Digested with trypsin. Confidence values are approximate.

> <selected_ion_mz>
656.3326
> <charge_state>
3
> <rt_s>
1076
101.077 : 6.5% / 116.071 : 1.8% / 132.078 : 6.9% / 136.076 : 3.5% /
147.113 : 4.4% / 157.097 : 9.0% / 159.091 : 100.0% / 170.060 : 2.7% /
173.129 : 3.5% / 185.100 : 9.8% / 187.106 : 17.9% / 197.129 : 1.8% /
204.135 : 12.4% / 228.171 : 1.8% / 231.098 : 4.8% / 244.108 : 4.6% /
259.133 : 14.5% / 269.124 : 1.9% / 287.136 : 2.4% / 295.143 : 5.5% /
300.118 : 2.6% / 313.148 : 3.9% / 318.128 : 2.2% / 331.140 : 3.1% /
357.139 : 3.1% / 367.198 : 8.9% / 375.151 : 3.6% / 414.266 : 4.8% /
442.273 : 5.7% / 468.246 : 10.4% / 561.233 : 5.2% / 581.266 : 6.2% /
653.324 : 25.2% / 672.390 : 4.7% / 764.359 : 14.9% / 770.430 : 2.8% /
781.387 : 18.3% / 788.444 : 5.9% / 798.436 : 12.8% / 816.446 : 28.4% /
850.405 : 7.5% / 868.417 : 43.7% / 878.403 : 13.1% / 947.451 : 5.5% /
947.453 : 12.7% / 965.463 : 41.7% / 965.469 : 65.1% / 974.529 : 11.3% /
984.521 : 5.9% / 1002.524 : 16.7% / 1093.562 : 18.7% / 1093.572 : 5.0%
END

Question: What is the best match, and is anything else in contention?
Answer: KVTITESGWPSQGQTYGK
ID confidence: almost certain
Close rivals: none

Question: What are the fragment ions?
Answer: y1 147.113; y2 204.135; y3 367.198; y4 468.246; y6 653.324; y7 781.387; y8 868.417; y9 965.469; b2 228.171; b6 672.390; b8 816.446; b9 1002.524; y2-NH3 187.106; y7-NH3 764.359; y8-H2O 850.405; y9-H2O 947.453; b8-H2O 798.436; b9-H2O 984.521; a9 974.529; internal-TE 231.098; internal-GW 244.108; internal-GQT-H2O 269.124; internal-GQT 287.136; internal-TES-H2O 300.118; internal-PSQ 313.148; internal-TES 318.128; internal-SGW 331.140; internal-TESG 375.151; imm(Y) 136.076; imm(W) 159.091